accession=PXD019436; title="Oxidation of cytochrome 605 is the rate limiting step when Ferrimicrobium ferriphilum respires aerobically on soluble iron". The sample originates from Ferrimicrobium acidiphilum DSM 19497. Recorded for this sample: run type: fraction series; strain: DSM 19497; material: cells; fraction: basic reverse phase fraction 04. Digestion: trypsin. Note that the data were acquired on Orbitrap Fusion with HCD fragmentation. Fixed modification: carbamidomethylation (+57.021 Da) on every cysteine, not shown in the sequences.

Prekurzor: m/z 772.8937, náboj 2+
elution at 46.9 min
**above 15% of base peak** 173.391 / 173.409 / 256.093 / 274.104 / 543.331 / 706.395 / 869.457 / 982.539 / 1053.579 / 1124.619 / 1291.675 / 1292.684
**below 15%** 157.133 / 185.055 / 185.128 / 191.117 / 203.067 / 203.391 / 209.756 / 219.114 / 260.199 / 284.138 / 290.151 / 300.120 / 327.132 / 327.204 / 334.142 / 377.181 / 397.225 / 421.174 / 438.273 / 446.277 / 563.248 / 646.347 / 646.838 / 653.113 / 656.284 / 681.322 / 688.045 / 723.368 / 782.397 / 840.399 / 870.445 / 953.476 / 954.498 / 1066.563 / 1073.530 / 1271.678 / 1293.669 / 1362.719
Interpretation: DSAFAALYYPWIK
Certainty: firm
Molecular formula: C77H105N15O19
Monoisotopic mass: 1543.7711 Da
Intensity explained: 57%
Protein match: Phage tail sheath protein (FEAC_28460, A0A0D8FR14)
Neutral mass: 1543.773 Da
Marked peaks: 157.133 (internal AL-CO), 185.055 (b2-H2O), 185.128 (internal AL), 191.117 (internal AF-CO), 203.067 (b2), 219.114 (internal AF), 256.093 (b3-H2O), 260.199 (y2), 274.104 (b3), 284.138 (internal PW), 290.151 (internal AFA), 377.181 (internal SAFA), 397.225 (internal PWI), 421.174 (b4), 446.277 (y3), 543.331 (y4), 563.248 (b6), 706.395 (y5), 869.457 (y6), 982.539 (y7), 1053.579 (y8), 1124.619 (y9), 1271.678 (y10)